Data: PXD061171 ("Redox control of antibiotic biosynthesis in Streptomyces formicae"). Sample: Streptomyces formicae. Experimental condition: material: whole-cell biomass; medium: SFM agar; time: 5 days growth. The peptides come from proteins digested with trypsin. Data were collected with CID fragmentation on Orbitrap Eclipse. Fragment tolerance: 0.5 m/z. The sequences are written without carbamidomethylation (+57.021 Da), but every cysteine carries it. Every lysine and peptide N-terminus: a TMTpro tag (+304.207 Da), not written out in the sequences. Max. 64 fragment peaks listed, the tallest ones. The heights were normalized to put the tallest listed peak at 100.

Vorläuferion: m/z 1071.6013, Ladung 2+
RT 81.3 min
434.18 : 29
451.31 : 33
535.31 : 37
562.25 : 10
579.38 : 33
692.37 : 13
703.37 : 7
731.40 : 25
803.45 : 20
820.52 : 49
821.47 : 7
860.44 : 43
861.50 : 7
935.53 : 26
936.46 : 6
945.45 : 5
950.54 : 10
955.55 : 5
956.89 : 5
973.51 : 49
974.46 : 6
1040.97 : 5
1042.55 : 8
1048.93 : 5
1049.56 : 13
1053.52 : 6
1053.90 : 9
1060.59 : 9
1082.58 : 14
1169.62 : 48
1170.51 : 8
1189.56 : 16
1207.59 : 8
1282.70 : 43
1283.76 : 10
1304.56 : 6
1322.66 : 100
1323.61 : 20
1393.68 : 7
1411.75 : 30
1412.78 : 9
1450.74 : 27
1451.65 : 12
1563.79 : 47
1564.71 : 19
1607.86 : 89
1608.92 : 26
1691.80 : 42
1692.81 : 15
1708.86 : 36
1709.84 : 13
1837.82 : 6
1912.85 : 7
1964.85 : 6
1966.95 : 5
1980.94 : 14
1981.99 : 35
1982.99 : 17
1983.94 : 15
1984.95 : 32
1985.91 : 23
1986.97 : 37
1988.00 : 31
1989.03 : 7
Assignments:
mz,ion
1322.66,b9
1607.86,y11
820.52,y4
973.51,b6
1169.62,y7
1563.79,b11
1282.70,y8
860.44,b5
1691.80,b12
535.31,b2
1708.86,y12
579.38,y2
451.31,y1
1411.75,y9
434.18,b1
1450.74,b10
935.53,y5
1608.92,y11 isotope
731.40,b4
1323.61,b9 isotope
803.45,y4-NH3
1564.71,b11 isotope
1189.56,b8-H2O
1692.81,b12 isotope
1082.58,y6
1709.84,y12 isotope
692.37,y3
1451.65,b10 isotope
1283.76,y8 isotope
562.25,y2-NH3
1060.59,b7
1412.78,y9 isotope
1042.55,b7-H2O
1207.59,b8
1170.51,y7 isotope
1393.68,y9-H2O
703.37,a4
861.50,b5 isotope
821.47,y4 isotope
974.46,b6 isotope
936.46,y5 isotope
1304.56,b9-H2O
945.45,a6
955.55,b6-H2O
Peptide candidates:
- ETPVELSFDQIQK (almost certain)
Formula: C84[13C]14H158N18[15N]4O30; Calculated mass: 2141.1865 Da; Share of listed intensity explained: 79%; Bonds covered: 11 of 12; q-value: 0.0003; Precursor neutral mass: 2141.188 Da; Stretches of unproven order: P3-V4